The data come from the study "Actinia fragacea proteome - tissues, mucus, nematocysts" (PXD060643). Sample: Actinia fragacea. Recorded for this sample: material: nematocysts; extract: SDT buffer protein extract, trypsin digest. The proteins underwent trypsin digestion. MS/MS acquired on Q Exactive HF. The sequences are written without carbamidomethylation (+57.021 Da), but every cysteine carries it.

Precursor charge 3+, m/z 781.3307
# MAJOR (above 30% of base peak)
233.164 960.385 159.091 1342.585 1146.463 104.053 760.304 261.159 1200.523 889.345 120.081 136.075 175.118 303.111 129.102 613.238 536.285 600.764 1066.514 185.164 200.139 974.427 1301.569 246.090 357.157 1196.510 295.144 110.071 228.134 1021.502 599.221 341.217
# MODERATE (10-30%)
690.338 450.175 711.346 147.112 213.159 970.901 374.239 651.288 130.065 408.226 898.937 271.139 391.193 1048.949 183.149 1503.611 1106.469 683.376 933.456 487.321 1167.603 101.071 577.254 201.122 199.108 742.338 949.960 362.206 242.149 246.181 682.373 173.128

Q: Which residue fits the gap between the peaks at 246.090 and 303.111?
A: The two peaks differ by 57.021; this matches glycine (G), residue mass 57.021.

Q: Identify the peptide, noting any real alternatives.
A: MNGVVSDHCPVWAEFYCDR
Est. probability: 0.99

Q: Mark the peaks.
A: [(960.385, "y7"), (159.091, "Imm-W"), (1342.585, "y10"), (1146.463, "y8"), (104.053, "Imm-M"), (760.304, "y5"), (889.345, "y6"), (120.081, "Imm-F"), (136.075, "Imm-Y"), (175.118, "y1"), (303.111, "b3"), (613.238, "y4"), (246.090, "b2"), (357.157, "int(CPV)"), (1196.510, "b11"), (110.071, "Imm-H"), (450.175, "y3"), (970.901, "y15 2+"), (271.139, "int(NGV)"), (1048.949, "y17 2+")]
Another precursor seems to contribute: FITPETMSMDYVK/2 at m/z 781.37, with y1 147.112, y2 246.181, b2 261.159, b3 362.206, y6 742.338, y8 974.427, y10 1200.523, y11 1301.569